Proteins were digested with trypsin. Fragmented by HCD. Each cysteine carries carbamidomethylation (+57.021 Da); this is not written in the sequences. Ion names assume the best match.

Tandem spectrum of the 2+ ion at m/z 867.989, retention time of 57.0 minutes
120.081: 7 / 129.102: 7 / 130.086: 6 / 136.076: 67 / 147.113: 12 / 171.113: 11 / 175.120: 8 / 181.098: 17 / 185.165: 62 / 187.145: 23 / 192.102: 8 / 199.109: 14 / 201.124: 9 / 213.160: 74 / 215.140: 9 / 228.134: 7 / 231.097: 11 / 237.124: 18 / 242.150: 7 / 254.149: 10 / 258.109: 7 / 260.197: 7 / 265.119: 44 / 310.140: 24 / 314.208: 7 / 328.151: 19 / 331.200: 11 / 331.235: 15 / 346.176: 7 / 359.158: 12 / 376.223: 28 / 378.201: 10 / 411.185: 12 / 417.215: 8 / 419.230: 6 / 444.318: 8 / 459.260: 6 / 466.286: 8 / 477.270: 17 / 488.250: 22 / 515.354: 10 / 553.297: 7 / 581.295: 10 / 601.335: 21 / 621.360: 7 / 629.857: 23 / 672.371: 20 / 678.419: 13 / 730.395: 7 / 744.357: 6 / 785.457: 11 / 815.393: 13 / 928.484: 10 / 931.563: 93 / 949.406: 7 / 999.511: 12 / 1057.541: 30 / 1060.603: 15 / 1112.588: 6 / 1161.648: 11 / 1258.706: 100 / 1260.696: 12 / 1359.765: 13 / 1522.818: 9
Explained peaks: 147.113 is y(1) +K, 260.197 is y(2) +I, 331.235 is y(3) +A, 444.318 is y(4) +I, 515.354 is y(5) +A, 678.419 is y(6) +Y, 931.563 is y(9) +PGV, 466.286 is y(9)²⁺, 1060.603 is y(10) +E, 1161.648 is y(11) +T, 1258.706 is y(12) +P, 629.857 is y(12)²⁺, 1359.765 is y(13) +T, 1522.818 is y(14) +Y, 213.160 is b(2) +VL, 376.223 is b(3) +Y, 477.270 is b(4) +T, 129.102 is y(1)-H2O, 130.086 is y(1)-NH3, 314.208 is y(3)-NH3, 459.260 is b(4)-H2O, 185.165 is a(2), 171.113 is int(TP-CO), 181.098 is int(TP-H2O), 199.109 is int(TP), 231.097 is int(TE), 237.124 is int(YT-CO), 254.149 is int(PGV), 265.119 is int(YT), 310.140 is int(PTE-H2O), 328.151 is int(PTE), 378.201 is int(LYT), 417.215 is int(PGVY), 419.230 is int(YAIA), 488.250 is int(PGVYA), 581.295 is int(PTEPGV), 601.335 is int(PGVYAI), 136.076 is Imm-Y
Peptide call: VLYTPTEPGVYAIAIK
Chance of being right: 99%
PTMs: none
Theoretical neutral mass: 1733.9604 Da
Matched intensity: 76%
Bonds covered: 12 of 15
Precursor neutral mass: 1733.963 Da
Residues the ladder does not order: V1-L2, P8-V10